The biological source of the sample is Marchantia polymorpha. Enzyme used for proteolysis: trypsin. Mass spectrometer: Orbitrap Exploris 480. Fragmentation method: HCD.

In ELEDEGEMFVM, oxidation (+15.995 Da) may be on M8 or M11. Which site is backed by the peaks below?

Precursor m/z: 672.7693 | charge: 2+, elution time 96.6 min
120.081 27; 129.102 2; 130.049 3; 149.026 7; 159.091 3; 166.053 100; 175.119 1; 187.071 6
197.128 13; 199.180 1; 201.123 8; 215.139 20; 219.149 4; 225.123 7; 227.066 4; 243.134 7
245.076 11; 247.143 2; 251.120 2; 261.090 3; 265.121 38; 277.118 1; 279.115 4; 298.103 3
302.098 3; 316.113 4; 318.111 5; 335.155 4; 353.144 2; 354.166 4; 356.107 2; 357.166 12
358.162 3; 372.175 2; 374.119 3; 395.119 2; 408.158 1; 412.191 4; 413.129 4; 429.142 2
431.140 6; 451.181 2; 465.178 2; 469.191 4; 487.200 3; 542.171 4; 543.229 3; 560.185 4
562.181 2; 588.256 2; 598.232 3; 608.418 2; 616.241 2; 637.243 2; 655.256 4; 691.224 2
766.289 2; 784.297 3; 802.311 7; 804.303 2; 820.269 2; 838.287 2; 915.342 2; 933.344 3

The position is M11, as in ELEDEGEMFVM(+15.99). The site that agrees with y1 at 166.053, y2 at 265.121 and y3 at 412.191 is M11 and not M8.

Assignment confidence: confident, 99%
Peak annotations:
166.053	y1
265.121	y2
412.191	y3
543.229	y4
243.134	b2
372.175	b3
487.200	b4
616.241	b5
802.311	b7
933.344	b8
201.123	y2-CH4SO
225.123	b2-H2O
354.166	b3-H2O
469.191	b4-H2O
598.232	b5-H2O
655.256	b6-H2O
784.297	b7-H2O
915.342	b8-H2O
215.139	a2
187.071	internal-EG
219.149	internal-FV-CO
227.066	internal-ED-H2O
245.076	internal-ED
247.143	internal-FV
251.120	internal-MF-CO
261.090	internal-EM
279.115	internal-MF
298.103	internal-EGE-H2O
302.098	internal-DEG
316.113	internal-EGE
318.111	internal-GEM
356.107	internal-EDE-H2O
358.162	internal-LED
374.119	internal-EDE
408.158	internal-EMF
431.140	internal-EDEG
465.178	internal-GEMF
120.081	Imm-F